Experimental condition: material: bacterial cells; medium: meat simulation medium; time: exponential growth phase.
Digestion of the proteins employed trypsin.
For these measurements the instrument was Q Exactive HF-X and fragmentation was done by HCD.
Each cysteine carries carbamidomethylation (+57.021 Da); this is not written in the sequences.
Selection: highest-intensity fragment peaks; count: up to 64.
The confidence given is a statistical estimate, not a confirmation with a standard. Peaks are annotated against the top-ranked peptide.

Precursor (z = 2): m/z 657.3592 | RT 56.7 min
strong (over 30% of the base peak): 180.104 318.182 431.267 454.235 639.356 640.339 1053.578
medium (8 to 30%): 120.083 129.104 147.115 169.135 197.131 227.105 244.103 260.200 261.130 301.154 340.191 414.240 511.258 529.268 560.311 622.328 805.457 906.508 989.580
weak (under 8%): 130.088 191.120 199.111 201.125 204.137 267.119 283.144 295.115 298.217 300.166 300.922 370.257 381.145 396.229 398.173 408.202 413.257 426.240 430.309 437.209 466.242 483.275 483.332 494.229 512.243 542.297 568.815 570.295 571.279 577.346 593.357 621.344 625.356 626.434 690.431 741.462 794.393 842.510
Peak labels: 120.08 is imm F, 129.10 is y1-H2O, 130.09 is y1-NH3, 147.12 is y1, 197.13 is b2-CH4SO, 260.20 is y2, 261.13 is b2, 408.20 is b3, 430.31 is y4, 577.35 is y5, 625.36 is prec-CH4SO 2+, 626.43 is y6-CH4SO, 690.43 is y6, 741.46 is y7-CH4SO, 805.46 is y7, 842.51 is y8-CH4SO, 906.51 is y8, 989.58 is y9-CH4SO, 1053.58 is y9
Candidates:
* LM[+15.9949]FTDIM[+15.9949]GIIK	0.90
PTMs: oxidation on M2 and oxidation on M7 | Elemental formula: C59H100N12O17S2 | Explained intensity: 26% | Bond coverage: 8 of 10 | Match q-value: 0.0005 | Measured neutral mass: 1312.704 Da | Residues whose order the peaks leave open: L1-M2, G8-I9